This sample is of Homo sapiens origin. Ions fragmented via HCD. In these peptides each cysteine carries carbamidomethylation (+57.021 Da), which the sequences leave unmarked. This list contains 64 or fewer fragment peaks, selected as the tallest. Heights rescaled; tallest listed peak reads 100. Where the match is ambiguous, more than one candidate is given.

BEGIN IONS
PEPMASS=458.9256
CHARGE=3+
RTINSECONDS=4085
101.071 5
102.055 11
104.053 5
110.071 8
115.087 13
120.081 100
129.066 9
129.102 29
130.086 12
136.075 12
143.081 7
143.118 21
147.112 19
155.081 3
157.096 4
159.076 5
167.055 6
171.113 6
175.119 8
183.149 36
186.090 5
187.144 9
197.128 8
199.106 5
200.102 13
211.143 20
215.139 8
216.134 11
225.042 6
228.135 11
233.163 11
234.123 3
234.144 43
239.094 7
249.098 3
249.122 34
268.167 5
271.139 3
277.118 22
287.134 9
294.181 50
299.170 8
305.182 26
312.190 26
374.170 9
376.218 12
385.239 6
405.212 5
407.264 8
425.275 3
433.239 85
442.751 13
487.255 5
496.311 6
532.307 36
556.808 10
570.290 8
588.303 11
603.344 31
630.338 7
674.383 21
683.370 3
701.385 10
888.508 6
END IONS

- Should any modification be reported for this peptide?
  No reportable modification.

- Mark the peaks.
  internal GA-CO 101.071
E immonium 102.055
internal AA-CO 115.087
F immonium 120.081
internal GA 129.066
y1-H2O 129.102
y1-NH3 130.086
internal AA 143.081
internal AV-CO 143.118
y1 147.112
internal VG 157.096
internal AS 159.076
internal AV 171.113
internal PL-CO 183.149
internal LT-CO 187.144
internal LT-H2O 197.128
internal GAA 200.102
internal PL 211.143
internal LT 215.139
y2-H2O 216.134
internal AVG 228.135
y2 234.144
a2 249.122
b2 277.118
internal GAAS 287.134
internal PLT-H2O 294.181
internal AAVG 299.170
y3 305.182
internal PLT 312.190
b3 374.170
y4 376.218
internal PLTL 425.275
y5 433.239
b4 487.255
internal PLTLA 496.311
y6 532.307
b5-H2O 570.290
b5 588.303
y7 603.344
y8 674.383
b6-H2O 683.370
b6 701.385
y10 888.508

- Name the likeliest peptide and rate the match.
  1. FEPLTLAAVGAASK: almost certain